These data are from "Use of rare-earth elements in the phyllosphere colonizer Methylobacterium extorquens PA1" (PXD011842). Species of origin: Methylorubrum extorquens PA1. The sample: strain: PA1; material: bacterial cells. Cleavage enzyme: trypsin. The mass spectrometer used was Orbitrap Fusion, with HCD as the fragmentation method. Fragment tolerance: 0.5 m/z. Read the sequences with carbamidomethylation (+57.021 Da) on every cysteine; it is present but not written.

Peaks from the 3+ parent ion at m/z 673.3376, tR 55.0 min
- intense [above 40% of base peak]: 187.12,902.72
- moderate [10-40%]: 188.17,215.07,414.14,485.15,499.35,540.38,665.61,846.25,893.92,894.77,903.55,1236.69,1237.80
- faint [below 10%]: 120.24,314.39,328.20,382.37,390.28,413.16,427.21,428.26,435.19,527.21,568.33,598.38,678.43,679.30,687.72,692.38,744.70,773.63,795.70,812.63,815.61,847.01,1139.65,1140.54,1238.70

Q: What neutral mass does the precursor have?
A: First m/z − 1.00728, then × 3: 2016.991 Da.

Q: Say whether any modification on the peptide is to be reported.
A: No, there is none to report.

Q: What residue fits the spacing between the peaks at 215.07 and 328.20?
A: Gap 113.13: leucine or isoleucine (L/I), residue mass 113.08.

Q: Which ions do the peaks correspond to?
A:
435.19  y_3
665.61  y_5
812.63  y_6
485.15  y_8²⁺
1139.65  y_10
1236.69  y_11
687.72  y_12²⁺
795.70  y_14²⁺
846.25  y_15²⁺
902.72  y_16²⁺
215.07  b_2
328.20  b_3
678.43  y_12-H2O²⁺
187.12  a_2
893.92  y_16-H2O²⁺ or y_16-NH3²⁺
120.24  imm(F)
1237.80  y_11+i

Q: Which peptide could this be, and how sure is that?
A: TILTTDHPNGGVFTEYPR (confidence 0.99)

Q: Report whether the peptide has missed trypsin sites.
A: It has none.

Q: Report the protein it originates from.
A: Formylmethanofuran dehydrogenase subunit A (Mext_1826, A0ABF7PFH0), residues 372 to 389.

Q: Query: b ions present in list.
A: b2 and b3.